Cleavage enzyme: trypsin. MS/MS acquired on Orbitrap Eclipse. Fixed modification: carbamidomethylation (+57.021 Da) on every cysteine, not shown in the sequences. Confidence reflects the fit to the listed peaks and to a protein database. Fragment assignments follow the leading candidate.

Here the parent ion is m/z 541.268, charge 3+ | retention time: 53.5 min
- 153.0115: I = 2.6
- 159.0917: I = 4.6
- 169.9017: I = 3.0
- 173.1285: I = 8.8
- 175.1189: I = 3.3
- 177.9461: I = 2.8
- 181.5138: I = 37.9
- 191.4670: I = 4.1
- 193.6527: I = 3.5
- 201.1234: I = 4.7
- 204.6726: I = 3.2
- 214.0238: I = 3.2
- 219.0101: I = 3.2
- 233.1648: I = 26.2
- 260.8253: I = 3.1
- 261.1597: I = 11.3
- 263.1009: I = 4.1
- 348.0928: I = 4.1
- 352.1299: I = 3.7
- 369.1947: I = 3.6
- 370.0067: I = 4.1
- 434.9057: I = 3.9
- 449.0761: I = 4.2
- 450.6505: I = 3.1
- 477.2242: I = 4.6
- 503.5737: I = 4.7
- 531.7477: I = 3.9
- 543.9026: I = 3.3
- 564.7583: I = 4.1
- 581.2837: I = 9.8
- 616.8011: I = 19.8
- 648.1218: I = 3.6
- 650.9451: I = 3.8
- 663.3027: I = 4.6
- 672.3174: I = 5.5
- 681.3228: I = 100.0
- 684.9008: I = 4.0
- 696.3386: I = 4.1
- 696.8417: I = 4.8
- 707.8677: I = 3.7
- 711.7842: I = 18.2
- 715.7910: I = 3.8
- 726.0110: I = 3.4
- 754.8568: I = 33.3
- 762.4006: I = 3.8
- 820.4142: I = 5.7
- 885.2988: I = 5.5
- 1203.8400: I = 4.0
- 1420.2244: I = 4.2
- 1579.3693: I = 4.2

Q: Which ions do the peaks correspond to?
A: 681.3228 y11++; 754.8568 y12++; 233.1648 a2; 616.8011 y10++; 261.1597 b2; 581.2837 y9++; 672.3174 y11-H2O++; 503.5737 y12+++; 477.2242 y4; 663.3027 y5; 159.0917 immonium W; 531.7477 y8++; 175.1189 y1

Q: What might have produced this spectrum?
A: {"LFEAVRNEWMNGR": "very strong, 99%"}